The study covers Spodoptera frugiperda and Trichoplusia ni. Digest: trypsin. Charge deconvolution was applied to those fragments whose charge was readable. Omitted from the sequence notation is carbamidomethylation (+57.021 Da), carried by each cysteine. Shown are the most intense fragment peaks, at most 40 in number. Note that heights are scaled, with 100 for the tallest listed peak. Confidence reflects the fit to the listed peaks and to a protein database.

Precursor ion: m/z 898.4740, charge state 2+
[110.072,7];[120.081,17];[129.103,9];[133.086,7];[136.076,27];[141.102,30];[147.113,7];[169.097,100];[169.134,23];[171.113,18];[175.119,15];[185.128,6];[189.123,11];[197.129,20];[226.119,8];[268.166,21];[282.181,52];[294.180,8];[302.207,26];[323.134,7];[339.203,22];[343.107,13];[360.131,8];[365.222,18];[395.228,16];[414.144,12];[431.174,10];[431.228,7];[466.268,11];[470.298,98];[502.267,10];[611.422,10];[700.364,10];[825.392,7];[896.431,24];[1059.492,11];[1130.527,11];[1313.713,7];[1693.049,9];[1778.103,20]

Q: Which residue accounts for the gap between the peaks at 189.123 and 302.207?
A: The observed gap, 113.084, agrees with the residue mass of leucine or isoleucine (L/I), 113.084.

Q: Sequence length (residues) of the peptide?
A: 18 residues.

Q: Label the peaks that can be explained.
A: 136.076: Y immonium, 171.113: y(2)-H2O, 189.123: y(2), 268.166: internal PVA, 282.181: internal PAL, 294.180: internal PVP, 302.207: y(3), 339.203: internal PALG, 343.107: b(3)-NH3, 360.131: b(3), 395.228: internal PTPV, 414.144: b(4)-NH3, 431.174: b(4), 431.228: internal PVAY, 466.268: internal PTPVA, 470.298: y(5), 502.267: internal PVAYA, 825.392: b(8), 896.431: b(9), 1059.492: b(10), 1130.527: b(11)

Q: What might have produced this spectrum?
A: QACAPTPVAYAPVPALGL (0.99)

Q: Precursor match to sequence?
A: The calculated m/z comes out at 898.4742, for an error of -0.2 ppm.